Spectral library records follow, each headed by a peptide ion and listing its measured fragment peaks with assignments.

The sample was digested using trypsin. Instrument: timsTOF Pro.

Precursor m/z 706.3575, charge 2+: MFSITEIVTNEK
mz:316.149 ab:8
mz:324.189 ab:9
mz:344.182 ab:10
mz:349.133 ab:9
mz:351.121 ab:8
mz:366.144 ab:21 b_3
mz:377.174 ab:8
mz:390.194 ab:18 y_3
mz:431.219 ab:10
mz:433.223 ab:8
mz:443.243 ab:12 internal TEIV
mz:451.230 ab:17
mz:491.244 ab:43 y_4
mz:494.249 ab:10
mz:501.250 ab:8
mz:526.210 ab:10
mz:526.280 ab:11
mz:527.205 ab:10
mz:532.257 ab:14
mz:539.739 ab:9
mz:544.288 ab:20
mz:557.734 ab:8
mz:558.298 ab:14 y_10-H2O++
mz:560.634 ab:11
mz:569.295 ab:9
mz:569.759 ab:8
mz:580.259 ab:10
mz:588.612 ab:9
mz:590.308 ab:35 y_5
mz:592.308 ab:11
mz:607.299 ab:8
mz:615.792 ab:9
mz:639.328 ab:8
mz:640.826 ab:10
mz:641.217 ab:8
mz:642.224 ab:10
mz:649.285 ab:9
mz:663.330 ab:9
mz:672.312 ab:12
mz:673.823 ab:9
mz:686.361 ab:9 y_6-NH3
mz:692.296 ab:9
mz:693.312 ab:8
mz:703.392 ab:25 y_6
mz:708.358 ab:9
mz:708.377 ab:10
mz:738.427 ab:8
mz:755.329 ab:8
mz:768.409 ab:9
mz:787.375 ab:13
mz:795.399 ab:8
mz:832.437 ab:11 y_7
mz:833.433 ab:18
mz:868.414 ab:13
mz:933.453 ab:19
mz:933.485 ab:100 y_8
mz:934.475 ab:31
mz:944.468 ab:8
mz:982.440 ab:8
mz:1047.542 ab:11
mz:1047.571 ab:13
mz:1069.453 ab:31
mz:1133.592 ab:53 y_10
mz:1169.528 ab:9
Estimated confidence: secure